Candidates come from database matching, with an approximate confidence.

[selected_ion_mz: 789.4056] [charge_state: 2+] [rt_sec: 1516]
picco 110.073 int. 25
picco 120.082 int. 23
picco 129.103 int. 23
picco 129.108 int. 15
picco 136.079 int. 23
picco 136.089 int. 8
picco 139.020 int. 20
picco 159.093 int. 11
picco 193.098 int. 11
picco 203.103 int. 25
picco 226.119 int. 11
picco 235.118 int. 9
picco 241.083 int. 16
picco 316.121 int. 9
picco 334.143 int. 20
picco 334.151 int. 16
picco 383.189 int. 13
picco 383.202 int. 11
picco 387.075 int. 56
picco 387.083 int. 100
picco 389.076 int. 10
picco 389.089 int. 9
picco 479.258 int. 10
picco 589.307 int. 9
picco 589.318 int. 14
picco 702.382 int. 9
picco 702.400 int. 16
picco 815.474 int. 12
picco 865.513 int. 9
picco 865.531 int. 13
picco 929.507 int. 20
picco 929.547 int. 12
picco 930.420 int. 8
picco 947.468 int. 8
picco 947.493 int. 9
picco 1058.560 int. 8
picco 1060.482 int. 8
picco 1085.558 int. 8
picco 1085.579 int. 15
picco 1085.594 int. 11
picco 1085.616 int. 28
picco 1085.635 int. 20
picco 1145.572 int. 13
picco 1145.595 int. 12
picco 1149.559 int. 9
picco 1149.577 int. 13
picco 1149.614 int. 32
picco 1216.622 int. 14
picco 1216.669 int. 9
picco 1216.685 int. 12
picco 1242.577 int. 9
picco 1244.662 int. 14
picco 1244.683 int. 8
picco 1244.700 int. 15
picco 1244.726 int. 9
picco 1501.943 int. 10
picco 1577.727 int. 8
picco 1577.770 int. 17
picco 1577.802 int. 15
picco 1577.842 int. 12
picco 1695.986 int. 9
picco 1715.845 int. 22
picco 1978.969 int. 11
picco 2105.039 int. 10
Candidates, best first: {"EEGIGYNIIRVPM[Oxidation]A": 0.99}
Explained intensity: 23% | Bond coverage: 8 of 13 | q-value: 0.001 | Protein match: Lysosomal acid glucosylceramidase (GBA1, P04062) | Residues: 150-163 | Species: Homo sapiens | Measured neutral mass: 1576.797 Da
Assignments:
1149.614: y10+
1085.616: y10-CH4SO+
929.507: y8+
334.143: y3+
241.083: b2-H2O+
702.400: y6+
1577.802: parent+
1244.662: b11+
589.318: y5+
865.531: y8-CH4SO+
1145.595: b10+
815.474: y7+
316.121: b3+
1216.669: a11+

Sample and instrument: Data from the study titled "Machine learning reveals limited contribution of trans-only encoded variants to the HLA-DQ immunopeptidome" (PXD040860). Organism of origin: Homo sapiens. Recorded for this sample: run type: fraction series; strain: IHW09072; material: HLA-homozygous B lymphoblastoid cells; medium: RPMI with 15% fetal bovine serum and sodium pyruvate; extract: HLA-DQ-bound peptides (SPVL3 antibody affinity eluate); fraction: RP-HPLC fraction 24. Measurement was carried out with no protease digestion. Which instrument? TripleTOF 5600.